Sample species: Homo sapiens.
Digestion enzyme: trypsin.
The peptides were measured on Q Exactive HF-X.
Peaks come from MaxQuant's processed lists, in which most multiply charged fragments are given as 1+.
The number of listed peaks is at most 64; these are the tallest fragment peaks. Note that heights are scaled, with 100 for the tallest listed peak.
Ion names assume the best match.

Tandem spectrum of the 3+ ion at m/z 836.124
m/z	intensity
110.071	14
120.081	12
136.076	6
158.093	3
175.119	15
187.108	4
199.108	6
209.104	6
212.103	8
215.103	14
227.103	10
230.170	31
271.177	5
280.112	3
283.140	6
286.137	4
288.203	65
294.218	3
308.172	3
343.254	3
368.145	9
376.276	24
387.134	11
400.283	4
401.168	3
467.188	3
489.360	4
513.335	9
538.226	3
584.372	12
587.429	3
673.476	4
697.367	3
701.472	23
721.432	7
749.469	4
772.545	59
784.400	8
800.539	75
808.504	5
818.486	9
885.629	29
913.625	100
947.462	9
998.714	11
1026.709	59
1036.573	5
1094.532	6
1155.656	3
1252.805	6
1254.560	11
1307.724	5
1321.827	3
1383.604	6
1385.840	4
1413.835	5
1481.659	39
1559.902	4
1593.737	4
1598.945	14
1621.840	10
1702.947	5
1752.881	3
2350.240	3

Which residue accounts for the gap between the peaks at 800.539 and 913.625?
A gap of 113.086 fits leucine or isoleucine (L/I), residue mass 113.084.

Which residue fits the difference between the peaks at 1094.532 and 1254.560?
The two peaks differ by 160.028; this matches cysteine (C) with carbamidomethylation, residue mass 160.031.

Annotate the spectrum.
y1 +R 175.119, y2 +L 288.203, y5 +FFD 697.367, y6 +S 784.400, y7 +Y 947.462, y8 +F 1094.532, y9 +C[Carbamidomethyl] 1254.560, y10 +E 1383.604, y12 +LP 1593.737, b1 +[TMT6plex]-K[TMT6plex] 587.429, b1^2 294.218, b2 +N 701.472, b3 +V 800.539, b4 +L 913.625, b5 +L 1026.709, b7 +PE 1252.805, b9 +C[Carbamidomethyl]F 1559.902, y1-NH3 158.093, y2-NH3 271.177, a2 673.476, a3 772.545, a4 885.629, a5 998.714, int. PE-CO 199.108, int. PE 227.103, int. PEC[Carbamidomethyl] 387.134, Imm-F 120.081, Imm-Y 136.076, intact tag 230.170

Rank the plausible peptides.
[TMT6plex]-K[TMT6plex]NVLLPEC[Carbamidomethyl]FYSFFDLR - 0.99

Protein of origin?
Epithelial splicing regulatory protein 1 (ESRP1, Q6NXG1), residues 125 to 140.

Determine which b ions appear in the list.
b1, b2, b3, b4, b5, b7 and b9.

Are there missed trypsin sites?
1 missed, following K1.

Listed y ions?
y1, y2, y5, y6, y7, y8, y9, y10 and y12.